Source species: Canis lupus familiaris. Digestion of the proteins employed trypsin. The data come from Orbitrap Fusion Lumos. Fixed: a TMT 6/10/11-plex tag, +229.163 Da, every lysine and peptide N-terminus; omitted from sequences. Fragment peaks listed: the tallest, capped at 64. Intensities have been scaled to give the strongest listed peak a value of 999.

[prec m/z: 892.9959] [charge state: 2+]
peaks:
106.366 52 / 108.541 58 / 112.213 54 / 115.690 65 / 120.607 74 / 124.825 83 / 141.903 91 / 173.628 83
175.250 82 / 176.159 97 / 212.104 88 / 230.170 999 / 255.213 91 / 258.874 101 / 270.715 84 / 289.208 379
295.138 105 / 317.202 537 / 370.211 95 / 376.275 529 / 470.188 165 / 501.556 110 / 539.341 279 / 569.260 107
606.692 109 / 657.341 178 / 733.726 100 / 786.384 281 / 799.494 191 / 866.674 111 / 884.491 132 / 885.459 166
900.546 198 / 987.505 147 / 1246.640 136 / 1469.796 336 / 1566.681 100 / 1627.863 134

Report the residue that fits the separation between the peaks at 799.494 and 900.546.
The step is 101.052; threonine (T) has residue mass 101.048 and matches it.

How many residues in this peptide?
It contains 12 residues.

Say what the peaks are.
230.170 is cleaved tag, 317.202 is b1, 376.275 is y1, 289.208 is a1, 786.384 is b6, 539.341 is y2, 900.546 is y5, 799.494 is y4, 657.341 is b5, 885.459 is b7, 470.188 is internal-PGGEE, 1246.640 is b10, 884.491 is parent-NH3 2+, 569.260 is internal-PGGEEV, 212.104 is internal-PGG

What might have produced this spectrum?
SPGGEEVTFLYK, very high